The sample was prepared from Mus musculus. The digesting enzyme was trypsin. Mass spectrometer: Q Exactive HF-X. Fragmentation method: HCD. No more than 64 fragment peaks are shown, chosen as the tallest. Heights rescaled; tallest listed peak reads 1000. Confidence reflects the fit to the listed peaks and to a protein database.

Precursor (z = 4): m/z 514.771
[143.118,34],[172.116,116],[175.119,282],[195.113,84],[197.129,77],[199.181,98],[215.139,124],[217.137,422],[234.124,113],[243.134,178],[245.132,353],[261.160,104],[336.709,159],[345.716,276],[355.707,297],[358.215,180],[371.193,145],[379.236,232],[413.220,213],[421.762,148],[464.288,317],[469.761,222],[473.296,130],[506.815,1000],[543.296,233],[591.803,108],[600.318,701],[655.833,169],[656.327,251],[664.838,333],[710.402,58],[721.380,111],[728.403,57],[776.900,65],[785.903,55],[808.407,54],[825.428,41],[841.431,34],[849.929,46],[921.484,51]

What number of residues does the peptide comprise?
Its length is 16 residues.

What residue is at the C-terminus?
Arginine, i.e. R.

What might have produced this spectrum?
1) MLIEQLENFLDEIHRR: 0.99

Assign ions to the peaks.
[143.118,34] [unknown],[172.116,116] [unknown],[175.119,282] [y1],[195.113,84] [unknown],[197.129,77] [unknown],[199.181,98] [unknown],[215.139,124] [internal IE-CO],[217.137,422] [a2],[234.124,113] [unknown],[243.134,178] [internal IE],[245.132,353] [b2],[261.160,104] [internal FL],[336.709,159] [unknown],[345.716,276] [unknown],[355.707,297] [y5++],[358.215,180] [b3],[371.193,145] [internal IEQ],[379.236,232] [unknown],[413.220,213] [y6++],[421.762,148] [unknown],[464.288,317] [unknown],[469.761,222] [y7++],[473.296,130] [unknown],[506.815,1000] [unknown],[543.296,233] [y8++],[591.803,108] [y9-NH3++],[600.318,701] [y9++],[655.833,169] [y10-H2O++],[656.327,251] [y10-NH3++],[664.838,333] [y10++],[710.402,58] [y5],[721.380,111] [y11++],[728.403,57] [b6],[776.900,65] [y12-NH3++],[785.903,55] [unknown],[808.407,54] [y6-NH3],[825.428,41] [y6],[841.431,34] [unknown],[849.929,46] [y13++],[921.484,51] [y7-NH3]